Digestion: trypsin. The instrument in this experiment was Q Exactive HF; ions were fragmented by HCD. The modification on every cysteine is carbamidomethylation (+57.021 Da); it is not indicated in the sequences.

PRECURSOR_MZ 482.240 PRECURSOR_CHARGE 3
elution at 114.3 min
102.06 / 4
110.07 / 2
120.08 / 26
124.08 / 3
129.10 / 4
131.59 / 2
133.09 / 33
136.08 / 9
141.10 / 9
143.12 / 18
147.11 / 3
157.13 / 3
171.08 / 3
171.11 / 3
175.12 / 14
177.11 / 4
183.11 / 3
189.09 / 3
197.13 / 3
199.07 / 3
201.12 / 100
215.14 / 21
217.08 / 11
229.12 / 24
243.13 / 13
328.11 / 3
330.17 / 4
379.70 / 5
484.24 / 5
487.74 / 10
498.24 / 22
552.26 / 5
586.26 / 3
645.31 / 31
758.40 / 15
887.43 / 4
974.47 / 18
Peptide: DLLESELFGHER
Confidence: 0.99
Runners-up: n/a
Elemental formula: C63H97N17O22
Precursor neutral mass: 1443.698 Da
Fragment matches: 102.06 immonium E | 110.07 immonium H | 120.08 immonium F | 175.12 y1 | 189.09 internal-ES-CO | 199.07 internal-ES-H2O | 201.12 a2 | 215.14 internal-LE-CO | 217.08 internal-ES | 229.12 b2 | 243.13 internal-LE | 330.17 internal-LES | 379.70 y6++ | 487.74 y8++ | 498.24 y4 | 552.26 y9++ | 645.31 y5 | 758.40 y6 | 887.43 y7 | 974.47 y8